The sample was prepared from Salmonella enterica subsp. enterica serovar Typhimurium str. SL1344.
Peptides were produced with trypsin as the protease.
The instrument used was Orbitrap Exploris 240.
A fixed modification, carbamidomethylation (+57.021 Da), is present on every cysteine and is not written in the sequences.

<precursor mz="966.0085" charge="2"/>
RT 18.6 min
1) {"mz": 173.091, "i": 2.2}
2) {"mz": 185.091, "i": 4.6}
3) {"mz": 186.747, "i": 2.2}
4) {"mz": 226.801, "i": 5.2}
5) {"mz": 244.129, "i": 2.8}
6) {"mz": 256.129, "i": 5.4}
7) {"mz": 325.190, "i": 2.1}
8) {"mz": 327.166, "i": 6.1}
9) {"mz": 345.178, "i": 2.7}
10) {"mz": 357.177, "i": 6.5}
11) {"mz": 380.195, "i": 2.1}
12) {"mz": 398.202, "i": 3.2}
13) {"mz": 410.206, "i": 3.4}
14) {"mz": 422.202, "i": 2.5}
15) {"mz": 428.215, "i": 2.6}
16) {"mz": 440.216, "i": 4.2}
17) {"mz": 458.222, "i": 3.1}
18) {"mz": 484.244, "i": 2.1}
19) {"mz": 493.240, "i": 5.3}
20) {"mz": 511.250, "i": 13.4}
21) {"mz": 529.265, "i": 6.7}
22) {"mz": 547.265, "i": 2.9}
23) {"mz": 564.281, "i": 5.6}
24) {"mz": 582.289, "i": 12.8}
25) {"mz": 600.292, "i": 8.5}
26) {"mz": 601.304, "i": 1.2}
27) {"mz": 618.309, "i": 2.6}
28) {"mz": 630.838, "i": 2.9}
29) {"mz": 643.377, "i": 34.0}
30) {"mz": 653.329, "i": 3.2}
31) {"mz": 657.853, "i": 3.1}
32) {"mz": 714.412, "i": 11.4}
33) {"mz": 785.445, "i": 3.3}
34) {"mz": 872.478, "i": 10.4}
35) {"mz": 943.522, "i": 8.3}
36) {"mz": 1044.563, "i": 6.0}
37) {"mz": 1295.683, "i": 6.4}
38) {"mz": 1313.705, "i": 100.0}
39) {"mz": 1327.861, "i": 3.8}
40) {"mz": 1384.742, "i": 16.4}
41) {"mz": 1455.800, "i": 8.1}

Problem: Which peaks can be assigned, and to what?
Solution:
ion	m/z
y6	643.377
y7 +A	714.412
y8 +A	785.445
y9 +S	872.478
y10 +A	943.522
y11 +T	1044.563
y14 +PTA	1313.705
y15 +A	1384.742
b2 +AT	173.091
b6	547.265
b7 +A	618.309
y14-H2O	1295.683
b3-H2O	256.129
b4-H2O	357.177
b5-H2O	458.222
b6-H2O	529.265
b7-H2O	600.292
TAA internal	244.129
SAAP internal	327.166
TTAA internal	345.178

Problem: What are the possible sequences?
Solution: ATTTTAAPTATASAAPVQTAK
Conf.: 99%

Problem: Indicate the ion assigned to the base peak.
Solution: m/z 1313.705 is y14: the last 14 residues (PTATASAAPVQTAK), charge 1+.

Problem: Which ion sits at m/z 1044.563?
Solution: The signal at m/z 1044.563 is annotated y11: the last 11 residues (TASAAPVQTAK), charge 1+.